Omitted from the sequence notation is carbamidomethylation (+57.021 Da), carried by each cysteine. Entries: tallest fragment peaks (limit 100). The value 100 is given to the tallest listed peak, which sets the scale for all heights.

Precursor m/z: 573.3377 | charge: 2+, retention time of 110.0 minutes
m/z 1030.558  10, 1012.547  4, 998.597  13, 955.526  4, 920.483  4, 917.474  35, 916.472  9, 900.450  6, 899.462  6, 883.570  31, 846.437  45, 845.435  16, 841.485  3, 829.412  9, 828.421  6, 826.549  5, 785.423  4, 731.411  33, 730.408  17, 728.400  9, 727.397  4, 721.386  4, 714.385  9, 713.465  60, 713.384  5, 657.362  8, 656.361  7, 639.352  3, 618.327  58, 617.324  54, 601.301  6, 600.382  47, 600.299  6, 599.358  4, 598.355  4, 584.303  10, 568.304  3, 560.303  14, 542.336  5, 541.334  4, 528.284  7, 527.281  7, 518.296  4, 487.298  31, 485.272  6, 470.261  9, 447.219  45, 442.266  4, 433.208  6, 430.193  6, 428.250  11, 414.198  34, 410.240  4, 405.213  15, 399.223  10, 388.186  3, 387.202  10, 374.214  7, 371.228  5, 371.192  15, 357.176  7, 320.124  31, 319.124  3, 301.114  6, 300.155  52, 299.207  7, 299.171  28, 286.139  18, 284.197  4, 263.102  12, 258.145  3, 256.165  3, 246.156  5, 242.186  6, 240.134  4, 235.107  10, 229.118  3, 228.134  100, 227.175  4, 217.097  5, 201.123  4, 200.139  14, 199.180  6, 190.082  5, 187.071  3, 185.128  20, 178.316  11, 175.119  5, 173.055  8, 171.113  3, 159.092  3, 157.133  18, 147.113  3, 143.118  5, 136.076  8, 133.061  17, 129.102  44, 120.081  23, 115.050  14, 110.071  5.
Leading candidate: FDGLLILQAR, 99%
PTMs: none
Monoisotopic mass: 1144.6604 Da
Order not fixed by the main ion series: none
Fragment ions:
mz,ion
120.081,imm F
175.119,y1
235.107,a2
246.156,y2
263.102,b2
284.197,internal-GLL
286.139,internal-DGL
320.124,b3
374.214,y3
399.223,internal-DGLL
405.213,a4
433.208,b4
487.298,y4
528.284,b5-H2O
600.382,y5
713.465,y6
826.549,y7
883.570,y8
998.597,y9

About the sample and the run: Experimental condition: organism: Homo sapiens; method: Orbitrap Fusion Lumos, trypsin digest, EThcD. The peptides come from proteins digested with trypsin. Spectra were acquired by HCD fragmentation.